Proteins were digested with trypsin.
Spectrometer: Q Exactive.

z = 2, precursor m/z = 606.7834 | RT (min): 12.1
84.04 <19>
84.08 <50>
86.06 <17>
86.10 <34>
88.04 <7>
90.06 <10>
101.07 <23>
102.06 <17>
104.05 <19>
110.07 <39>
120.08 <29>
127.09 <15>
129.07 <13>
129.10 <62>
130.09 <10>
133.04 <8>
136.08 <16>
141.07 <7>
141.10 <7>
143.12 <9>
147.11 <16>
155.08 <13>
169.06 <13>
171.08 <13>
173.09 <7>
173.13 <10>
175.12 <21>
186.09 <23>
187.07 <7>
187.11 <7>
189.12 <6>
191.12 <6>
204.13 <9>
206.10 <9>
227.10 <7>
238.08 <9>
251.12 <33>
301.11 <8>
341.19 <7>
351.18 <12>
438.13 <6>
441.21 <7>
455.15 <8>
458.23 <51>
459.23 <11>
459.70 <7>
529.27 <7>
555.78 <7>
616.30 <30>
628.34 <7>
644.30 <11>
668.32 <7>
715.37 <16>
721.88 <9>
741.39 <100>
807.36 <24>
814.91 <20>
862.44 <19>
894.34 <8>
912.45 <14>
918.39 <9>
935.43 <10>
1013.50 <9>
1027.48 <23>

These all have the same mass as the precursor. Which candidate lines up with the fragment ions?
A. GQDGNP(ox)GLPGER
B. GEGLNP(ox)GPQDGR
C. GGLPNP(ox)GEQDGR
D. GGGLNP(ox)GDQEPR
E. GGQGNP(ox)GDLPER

GQDGNP(ox)GLPGER, choice A. Matching the b and y ions to the spectrum gives 8 for A, 2 for B, 1 for C, 3 for D and 1 for E.

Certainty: 0.90
Ion assignments: 175.12 (y1) | 458.23 (y4) | 628.34 (y6) | 741.39 (y7) | 912.45 (y9) | 1027.48 (y10) | 186.09 (b2) | 301.11 (b3) | 441.21 (y4-NH3) | 169.06 (b2-NH3) | 455.15 (b5-NH3) | 84.04 (imm. E-H2O) | 86.10 (imm. L/I) | 88.04 (imm. D) | 101.07 (imm. Q) | 102.06 (imm. E)